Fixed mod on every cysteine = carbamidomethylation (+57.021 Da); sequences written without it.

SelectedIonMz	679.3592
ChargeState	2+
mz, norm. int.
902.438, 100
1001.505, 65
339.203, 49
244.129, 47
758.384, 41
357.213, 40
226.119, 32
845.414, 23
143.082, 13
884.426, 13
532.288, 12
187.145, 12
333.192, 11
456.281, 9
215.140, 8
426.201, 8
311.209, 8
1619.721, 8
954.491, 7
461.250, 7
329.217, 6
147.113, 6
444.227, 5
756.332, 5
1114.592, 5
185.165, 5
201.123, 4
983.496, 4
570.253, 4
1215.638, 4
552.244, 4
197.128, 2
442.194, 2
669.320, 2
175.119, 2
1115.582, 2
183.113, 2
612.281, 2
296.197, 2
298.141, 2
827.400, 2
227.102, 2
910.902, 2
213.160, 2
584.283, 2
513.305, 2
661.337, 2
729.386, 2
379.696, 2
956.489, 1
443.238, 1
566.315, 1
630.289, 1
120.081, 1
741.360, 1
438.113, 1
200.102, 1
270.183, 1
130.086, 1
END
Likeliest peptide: (+43.01)-VTIVGSPEAQWK (probable)
PTMs: carbamylation on the N-terminus | Precursor mass error: +0.1 ppm | Matched intensity: 90% | Backbone bonds with an ion: 11 of 11 | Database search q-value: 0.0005 | Precursor neutral mass: 1356.704 Da | Order not shown by the fragments: none
Peak identities:
- y1-NH3, 130.086
- b1, 143.082
- y1, 147.113
- internal-IV-CO, 185.165
- internal-TI-CO, 187.145
- internal-TI-H2O, 197.128
- internal-AQ, 200.102
- internal-IV, 213.160
- internal-TI, 215.140
- b2-H2O, 226.119
- internal-PE, 227.102
- b2, 244.129
- internal-IVG, 270.183
- internal-PEA, 298.141
- a3, 329.217
- y2, 333.192
- b3-H2O, 339.203
- b3, 357.213
- y6++, 379.696
- internal-PEAQ, 426.201
- y3-H2O, 443.238
- y3-NH3, 444.227
- b4, 456.281
- y3, 461.250
- b5, 513.305
- y4, 532.288
- internal-PEAQW, 612.281
- y5, 661.337
- y6-NH3, 741.360
- y6, 758.384
- y7-H2O, 827.400
- y7, 845.414
- y8-H2O, 884.426
- y8, 902.438
- y9-H2O, 983.496
- y9, 1001.505
- y10, 1114.592
- y11, 1215.638

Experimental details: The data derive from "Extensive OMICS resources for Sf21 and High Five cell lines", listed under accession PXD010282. The study covers Spodoptera frugiperda and Trichoplusia ni. Sample details: strain: High Five; material: cells; extract: tryptic peptides, high pH reversed-phase prefractionated; method: MaxQuant Andromeda peak list, HCD FTMS. Enzyme used for proteolysis: trypsin. Fragments with a clear isotope pattern were recalculated as singly charged ions.